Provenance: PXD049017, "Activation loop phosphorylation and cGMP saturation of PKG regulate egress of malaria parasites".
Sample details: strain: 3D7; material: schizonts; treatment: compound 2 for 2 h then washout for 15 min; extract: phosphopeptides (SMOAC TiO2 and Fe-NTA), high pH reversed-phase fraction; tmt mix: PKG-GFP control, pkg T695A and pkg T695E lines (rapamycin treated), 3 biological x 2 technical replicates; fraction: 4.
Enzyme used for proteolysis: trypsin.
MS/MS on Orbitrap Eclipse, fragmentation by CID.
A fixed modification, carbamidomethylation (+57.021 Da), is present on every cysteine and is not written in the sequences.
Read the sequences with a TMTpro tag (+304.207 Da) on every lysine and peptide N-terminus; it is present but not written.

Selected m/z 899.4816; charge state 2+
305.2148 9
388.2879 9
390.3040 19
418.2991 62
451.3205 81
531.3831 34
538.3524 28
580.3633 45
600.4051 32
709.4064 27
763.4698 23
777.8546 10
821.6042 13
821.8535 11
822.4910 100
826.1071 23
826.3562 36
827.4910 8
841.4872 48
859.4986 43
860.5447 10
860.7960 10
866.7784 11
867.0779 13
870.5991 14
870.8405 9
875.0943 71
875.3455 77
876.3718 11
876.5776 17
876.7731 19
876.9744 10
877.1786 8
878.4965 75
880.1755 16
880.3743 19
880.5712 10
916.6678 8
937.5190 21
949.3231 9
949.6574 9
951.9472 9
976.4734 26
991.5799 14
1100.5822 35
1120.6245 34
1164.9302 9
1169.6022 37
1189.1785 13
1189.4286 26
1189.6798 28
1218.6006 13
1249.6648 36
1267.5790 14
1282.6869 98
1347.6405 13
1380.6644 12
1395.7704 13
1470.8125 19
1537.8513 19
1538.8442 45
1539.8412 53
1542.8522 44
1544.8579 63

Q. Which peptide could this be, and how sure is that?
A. IIS[+79.9663]YDLEEK
How sure: high, 99%

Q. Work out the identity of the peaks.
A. y4+ at 822.4910; y8-H3PO4+ at 1282.6869; y1+ at 451.3205; b5-H3PO4+ at 878.4965; b1+ at 418.2991; y2+ at 580.3633; y7-H3PO4+ at 1169.6022; b8-H3PO4+ at 1249.6648; y6+ at 1100.5822; b7-H3PO4+ at 1120.6245; b2+ at 531.3831; b3-H3PO4+ at 600.4051; y3+ at 709.4064; b5+ at 976.4734; b4-H3PO4+ at 763.4698; y5+ at 937.5190; a1+ at 390.3040; b6-H3PO4+ at 991.5799; y7+ at 1267.5790; b7+ at 1218.6006; b8+ at 1347.6405; y8+ at 1380.6644; whole tag at 305.2148